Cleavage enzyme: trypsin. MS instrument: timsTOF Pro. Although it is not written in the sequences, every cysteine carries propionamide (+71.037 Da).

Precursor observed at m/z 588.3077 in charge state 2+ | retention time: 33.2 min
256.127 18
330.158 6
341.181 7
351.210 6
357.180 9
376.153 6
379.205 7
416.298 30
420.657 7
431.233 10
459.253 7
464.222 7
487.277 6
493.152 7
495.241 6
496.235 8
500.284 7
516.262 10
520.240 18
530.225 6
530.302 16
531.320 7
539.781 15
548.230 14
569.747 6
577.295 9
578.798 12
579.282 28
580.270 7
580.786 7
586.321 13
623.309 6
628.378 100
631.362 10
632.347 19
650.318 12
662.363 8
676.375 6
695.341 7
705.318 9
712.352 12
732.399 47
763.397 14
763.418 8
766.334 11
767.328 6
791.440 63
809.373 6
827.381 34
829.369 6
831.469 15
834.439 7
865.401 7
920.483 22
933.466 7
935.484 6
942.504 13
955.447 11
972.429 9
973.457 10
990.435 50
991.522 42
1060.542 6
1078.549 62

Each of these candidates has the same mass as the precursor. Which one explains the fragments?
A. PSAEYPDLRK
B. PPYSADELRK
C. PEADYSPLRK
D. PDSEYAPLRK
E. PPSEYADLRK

Choice A (PSAEYPDLRK).

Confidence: confident, 99%
Peak annotations:
  256.127 b3
  376.153 int(YPD)
  416.298 y3
  520.240 a5
  530.225 b5-H2O
  531.320 y4
  539.781 y9++
  548.230 b5
  628.378 y5
  791.440 y6
  920.483 y7
  991.522 y8
  1060.542 y9-H2O
  1078.549 y9